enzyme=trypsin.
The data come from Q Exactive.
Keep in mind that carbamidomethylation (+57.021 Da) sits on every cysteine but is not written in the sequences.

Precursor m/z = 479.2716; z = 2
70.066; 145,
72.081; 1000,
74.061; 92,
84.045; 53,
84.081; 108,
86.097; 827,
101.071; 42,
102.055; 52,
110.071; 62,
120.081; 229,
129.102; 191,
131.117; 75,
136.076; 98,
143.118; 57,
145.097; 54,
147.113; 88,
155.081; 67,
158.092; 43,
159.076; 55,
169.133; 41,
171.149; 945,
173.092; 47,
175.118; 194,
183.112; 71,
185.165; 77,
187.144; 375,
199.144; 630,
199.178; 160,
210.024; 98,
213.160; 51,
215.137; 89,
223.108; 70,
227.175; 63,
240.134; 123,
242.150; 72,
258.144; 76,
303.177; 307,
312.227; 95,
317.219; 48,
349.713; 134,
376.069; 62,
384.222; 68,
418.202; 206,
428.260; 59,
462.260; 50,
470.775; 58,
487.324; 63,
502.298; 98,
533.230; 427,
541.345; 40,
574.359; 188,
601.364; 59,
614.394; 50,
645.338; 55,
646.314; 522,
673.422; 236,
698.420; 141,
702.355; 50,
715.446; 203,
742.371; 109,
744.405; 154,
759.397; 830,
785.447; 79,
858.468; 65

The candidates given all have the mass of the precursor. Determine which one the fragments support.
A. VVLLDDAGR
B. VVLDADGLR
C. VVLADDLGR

A; VVLLDDAGR.

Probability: 99%
Explained peaks: imm V (72.081); a_2 (171.149); y_7 (759.397); imm L/I (86.097); b_2 (199.144); y_6 (646.314); y_5 (533.230); y_3 (303.177); y_4 (418.202); y_1 (175.118); int. LL-CO (199.178); y_7-NH3 (742.371); b_3 (312.227); int. VL-CO (185.165); y_8 (858.468); int. LL (227.175); int. VL (213.160); y_1-NH3 (158.092)